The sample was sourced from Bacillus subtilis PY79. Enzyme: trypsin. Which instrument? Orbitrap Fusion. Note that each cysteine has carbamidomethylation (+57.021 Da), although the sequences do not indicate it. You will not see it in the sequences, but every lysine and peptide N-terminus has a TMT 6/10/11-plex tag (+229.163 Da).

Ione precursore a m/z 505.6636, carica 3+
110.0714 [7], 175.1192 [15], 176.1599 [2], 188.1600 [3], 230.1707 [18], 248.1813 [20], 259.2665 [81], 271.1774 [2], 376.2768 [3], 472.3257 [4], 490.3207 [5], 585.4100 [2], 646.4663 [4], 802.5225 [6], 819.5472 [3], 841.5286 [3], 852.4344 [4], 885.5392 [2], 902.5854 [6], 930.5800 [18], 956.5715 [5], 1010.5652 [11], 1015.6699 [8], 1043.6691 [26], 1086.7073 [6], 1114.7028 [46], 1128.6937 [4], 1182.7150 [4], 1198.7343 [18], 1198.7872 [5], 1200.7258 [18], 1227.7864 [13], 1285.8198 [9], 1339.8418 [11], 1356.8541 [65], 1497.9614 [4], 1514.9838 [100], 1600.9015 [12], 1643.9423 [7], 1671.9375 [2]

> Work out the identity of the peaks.
ion	m/z
y1	175.1192
y4	472.3257
y5	585.4100
y7	841.5286
y8	1198.7872
b3	802.5225
b4	930.5800
b5	1043.6691
b6	1114.7028
b7	1227.7864
y2-NH3	271.1774
a2	646.4663
a4	902.5854
a5	1015.6699
a6	1086.7073
parent	1514.9838
whole tag	230.1707

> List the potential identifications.
SKQQLAILR (prob. 99%)

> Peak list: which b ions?
b3, b4, b5, b6 and b7.